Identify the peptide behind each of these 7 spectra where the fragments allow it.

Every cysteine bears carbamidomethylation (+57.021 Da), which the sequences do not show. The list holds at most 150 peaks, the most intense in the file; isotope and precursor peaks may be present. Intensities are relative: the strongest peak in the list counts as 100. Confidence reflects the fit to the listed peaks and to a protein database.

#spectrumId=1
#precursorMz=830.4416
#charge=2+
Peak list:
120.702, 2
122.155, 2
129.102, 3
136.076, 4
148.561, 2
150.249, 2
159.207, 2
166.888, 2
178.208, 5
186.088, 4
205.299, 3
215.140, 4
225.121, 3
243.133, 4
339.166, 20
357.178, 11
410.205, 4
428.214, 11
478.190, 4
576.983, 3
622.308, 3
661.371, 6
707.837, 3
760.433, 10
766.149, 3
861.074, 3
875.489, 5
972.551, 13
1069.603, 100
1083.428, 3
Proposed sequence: EINAYPPGAGPLAVYK [highly likely, 90%]
Modifications: none | Formula: C78H118N18O22 | Mass error: +1.1 ppm | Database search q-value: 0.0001 | Order taken from the database: E1-I2, G8-K16
Annotated peaks: y1-H2O at 129.102 | imm(Y) at 136.076 | internal-NA at 186.088 | a2 at 215.140 | b2-H2O at 225.121 | b2 at 243.133 | b3-H2O at 339.166 | b3 at 357.178 | b4-H2O at 410.205 | b4 at 428.214 | y9 at 875.489 | y10 at 972.551 | y11 at 1069.603

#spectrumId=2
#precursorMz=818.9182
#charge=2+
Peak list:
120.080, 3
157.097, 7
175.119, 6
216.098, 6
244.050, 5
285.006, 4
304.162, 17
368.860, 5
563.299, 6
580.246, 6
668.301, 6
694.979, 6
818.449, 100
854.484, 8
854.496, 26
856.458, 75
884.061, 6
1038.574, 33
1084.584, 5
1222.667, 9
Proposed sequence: [-17.0265]-QNITNNIPQVLDER [highly likely, 90%]
Modifications: cyclisation to pyroglutamate on the N-terminus | Formula: C69H113N21O25 | Mass error: +0.1 ppm | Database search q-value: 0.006 | Source protein: Protein-associating with the carboxyl-terminal domain of ezrin (LOC113492504, A0A7E5VBW5) | Protein positions: 526-539 | Protein's organism: Trichoplusia ni | Order taken from the database: Q1-N6, P8-D12
Annotated peaks: y1 at 175.119 | internal-TN at 216.098 | y2 at 304.162 | b6 at 668.301 | y7 at 856.458

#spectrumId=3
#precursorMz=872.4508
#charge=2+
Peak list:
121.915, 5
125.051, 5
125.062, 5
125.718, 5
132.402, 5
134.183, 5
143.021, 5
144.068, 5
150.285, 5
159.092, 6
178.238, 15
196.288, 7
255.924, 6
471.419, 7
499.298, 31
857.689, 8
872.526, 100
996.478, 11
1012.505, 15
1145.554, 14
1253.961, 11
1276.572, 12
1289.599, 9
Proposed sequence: LLQLMSDESLDPNIR [about even, 60%]
Annotated peaks: y4 at 499.298 | y10 at 1145.554 | y11 at 1276.572

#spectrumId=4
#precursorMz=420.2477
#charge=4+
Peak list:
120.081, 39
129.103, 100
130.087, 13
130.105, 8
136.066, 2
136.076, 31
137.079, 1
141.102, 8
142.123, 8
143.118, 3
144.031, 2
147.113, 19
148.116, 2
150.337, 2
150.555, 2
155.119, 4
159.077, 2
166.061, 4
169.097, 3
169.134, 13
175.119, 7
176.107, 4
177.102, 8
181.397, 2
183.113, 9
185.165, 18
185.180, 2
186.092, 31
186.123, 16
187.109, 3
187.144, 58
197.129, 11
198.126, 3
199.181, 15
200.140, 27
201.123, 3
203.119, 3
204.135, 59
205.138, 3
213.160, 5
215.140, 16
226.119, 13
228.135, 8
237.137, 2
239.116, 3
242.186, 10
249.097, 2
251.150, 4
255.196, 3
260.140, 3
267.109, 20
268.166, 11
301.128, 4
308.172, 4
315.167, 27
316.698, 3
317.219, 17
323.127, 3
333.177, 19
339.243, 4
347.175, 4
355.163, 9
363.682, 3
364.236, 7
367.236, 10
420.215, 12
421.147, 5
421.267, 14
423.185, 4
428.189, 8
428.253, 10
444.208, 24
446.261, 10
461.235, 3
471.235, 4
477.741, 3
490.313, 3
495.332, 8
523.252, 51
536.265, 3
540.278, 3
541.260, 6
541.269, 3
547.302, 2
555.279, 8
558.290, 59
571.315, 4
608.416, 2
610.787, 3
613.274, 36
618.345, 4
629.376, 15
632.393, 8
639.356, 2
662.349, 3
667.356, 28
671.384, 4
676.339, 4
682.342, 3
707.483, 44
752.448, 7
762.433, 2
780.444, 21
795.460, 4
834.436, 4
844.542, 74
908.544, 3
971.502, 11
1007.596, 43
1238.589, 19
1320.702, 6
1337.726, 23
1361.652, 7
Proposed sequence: VLKPVAVHYIPQEGK [almost certain, 99%]
Modifications: none | Formula: C79H128N20O20 | Mass error: +0.2 ppm | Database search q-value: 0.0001 | Source protein: 39S ribosomal protein L28, mitochondrial (LOC113508020, A0A7E5X0T5) | Protein positions: 43-57 | Protein's organism: Trichoplusia ni | Order taken from the database: V1-L2, P4-A6
Annotated peaks: y1-H2O at 129.103 | y1-NH3 at 130.087 | y1-H2O isotope at 130.105 | imm(Y) at 136.076 | imm(Y) isotope at 137.079 | y1 at 147.113 | y1 isotope at 148.116 | a2 at 185.165 | y2-H2O at 186.123 | y2-NH3 at 187.109 | y2 at 204.135 | y2 isotope at 205.138 | b2 at 213.160 | internal-PVA at 268.166 | internal-AVH at 308.172 | y3-H2O at 315.167 | y3 at 333.177 | internal-LKP at 339.243 | internal-PQE at 355.163 | internal-PVAV at 367.236 | y4-NH3 at 444.208 | y4 at 461.235 | internal-AVHY at 471.235 | y8-NH3++ at 477.741 | y5-H2O at 540.278 | y5-NH3 at 541.260 | y5 at 558.290 | b6 at 608.416 | internal-PVAVHY at 667.356 | b7 at 707.483 | y7 at 834.436 | b8 at 844.542 | y8 at 971.502 | b9 at 1007.596 | y12-NH3 at 1320.702 | y12 at 1337.726

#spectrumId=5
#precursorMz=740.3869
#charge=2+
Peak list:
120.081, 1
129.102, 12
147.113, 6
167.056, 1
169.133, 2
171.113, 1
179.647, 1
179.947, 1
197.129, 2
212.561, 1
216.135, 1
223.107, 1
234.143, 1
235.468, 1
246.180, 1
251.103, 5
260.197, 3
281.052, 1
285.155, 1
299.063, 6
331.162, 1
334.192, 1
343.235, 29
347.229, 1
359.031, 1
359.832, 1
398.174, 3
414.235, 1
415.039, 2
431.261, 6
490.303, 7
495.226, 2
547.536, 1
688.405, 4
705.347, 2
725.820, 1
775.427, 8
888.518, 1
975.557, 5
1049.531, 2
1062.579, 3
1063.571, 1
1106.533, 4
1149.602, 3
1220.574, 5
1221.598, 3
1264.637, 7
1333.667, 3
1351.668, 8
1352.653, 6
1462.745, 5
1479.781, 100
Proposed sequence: KSDSSSLSGSIGNLK [almost certain, 99%]
Modifications: none | Formula: C60H106N18O25 | Mass error: +1.1 ppm | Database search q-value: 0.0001 | Order taken from the database: G9-I11
Annotated peaks: y1-H2O at 129.102 | y1 at 147.113 | b2 at 216.135 | y2 at 260.197 | internal-IGN at 285.155 | b3 at 331.162 | y4-NH3 at 414.235 | y4 at 431.261 | y7 at 688.405 | b7 at 705.347 | y8 at 775.427 | y9 at 888.518 | y10 at 975.557 | y11 at 1062.579 | b12 at 1106.533 | y12 at 1149.602 | b13 at 1220.574 | y13 at 1264.637 | b14 at 1333.667 | y14 at 1351.668

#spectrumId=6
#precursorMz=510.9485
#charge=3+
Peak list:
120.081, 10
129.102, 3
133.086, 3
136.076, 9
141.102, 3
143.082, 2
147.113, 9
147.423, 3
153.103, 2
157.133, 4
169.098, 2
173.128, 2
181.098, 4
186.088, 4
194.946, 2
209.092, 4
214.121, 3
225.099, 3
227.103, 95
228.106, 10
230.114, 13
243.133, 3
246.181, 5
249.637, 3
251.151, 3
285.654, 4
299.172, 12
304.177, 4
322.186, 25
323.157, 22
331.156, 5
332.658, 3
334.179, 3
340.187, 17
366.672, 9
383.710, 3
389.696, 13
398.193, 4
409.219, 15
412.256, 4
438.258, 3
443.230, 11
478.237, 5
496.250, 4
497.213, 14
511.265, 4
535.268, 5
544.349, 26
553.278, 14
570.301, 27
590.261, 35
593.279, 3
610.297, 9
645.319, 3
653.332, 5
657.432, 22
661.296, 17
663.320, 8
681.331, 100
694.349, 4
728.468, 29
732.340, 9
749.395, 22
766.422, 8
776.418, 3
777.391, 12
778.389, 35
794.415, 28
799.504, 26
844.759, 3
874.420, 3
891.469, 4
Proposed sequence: TQNVM[+15.9949]AAAAIANIVK [almost certain, 99%]
Modifications: oxidation on M5 | Formula: C65H115N19O21S | Mass error: +0.1 ppm | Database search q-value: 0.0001 | Order taken from the database: T1-Q2, N3-V4, A11-I13
Annotated peaks: y1-H2O at 129.102 | y1 at 147.113 | b2 at 230.114 | y2 at 246.181 | internal-IAN at 299.172 | internal-IANI at 412.256 | b4 at 443.230 | y5 at 544.349 | b5 at 590.261 | y6 at 657.432 | b6 at 661.296 | y7 at 728.468 | b7 at 732.340 | y8 at 799.504 | b9 at 874.420

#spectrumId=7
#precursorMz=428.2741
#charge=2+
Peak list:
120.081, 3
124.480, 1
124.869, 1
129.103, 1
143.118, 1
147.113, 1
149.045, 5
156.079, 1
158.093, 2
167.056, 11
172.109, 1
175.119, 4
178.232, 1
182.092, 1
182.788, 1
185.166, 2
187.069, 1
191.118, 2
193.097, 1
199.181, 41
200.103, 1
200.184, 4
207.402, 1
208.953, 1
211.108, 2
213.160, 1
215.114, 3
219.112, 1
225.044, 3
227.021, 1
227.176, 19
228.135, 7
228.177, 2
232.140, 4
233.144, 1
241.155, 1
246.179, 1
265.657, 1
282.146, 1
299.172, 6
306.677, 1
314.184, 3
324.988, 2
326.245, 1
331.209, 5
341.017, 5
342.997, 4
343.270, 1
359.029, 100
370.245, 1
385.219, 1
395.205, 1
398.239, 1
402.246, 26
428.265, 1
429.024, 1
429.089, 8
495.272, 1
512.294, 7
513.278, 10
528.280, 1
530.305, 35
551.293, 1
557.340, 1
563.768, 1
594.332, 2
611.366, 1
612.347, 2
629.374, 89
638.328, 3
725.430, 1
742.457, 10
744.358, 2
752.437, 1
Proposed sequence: LIVQAVGR [almost certain, 99%]
Modifications: none | Formula: C38H70N12O10 | Mass error: -0.2 ppm | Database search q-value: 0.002 | Order taken from the database: none
Annotated peaks: y1-NH3 at 158.093 | internal-QA-CO at 172.109 | y1 at 175.119 | internal-IV-CO at 185.166 | a2 at 199.181 | internal-QA at 200.103 | a2 isotope at 200.184 | internal-IV at 213.160 | y2-NH3 at 215.114 | b2 at 227.176 | internal-VQ at 228.135 | b2 isotope at 228.177 | y2 at 232.140 | y2 isotope at 233.144 | y5++ at 265.657 | internal-VQA at 299.172 | y6-NH3++ at 306.677 | y3-NH3 at 314.184 | b3 at 326.245 | y3 at 331.209 | y4-NH3 at 385.219 | internal-VQAV at 398.239 | y4 at 402.246 | y5-NH3 at 513.278 | y5 at 530.305 | y6-NH3 at 612.347 | y6 at 629.374 | y7-NH3 at 725.430 | y7 at 742.457

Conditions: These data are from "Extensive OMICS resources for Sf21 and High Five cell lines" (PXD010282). Species in the dataset: Spodoptera frugiperda and Trichoplusia ni. Proteolysis: trypsin. Fragment peaks have been charge-reduced to 1+ wherever their charge could be determined.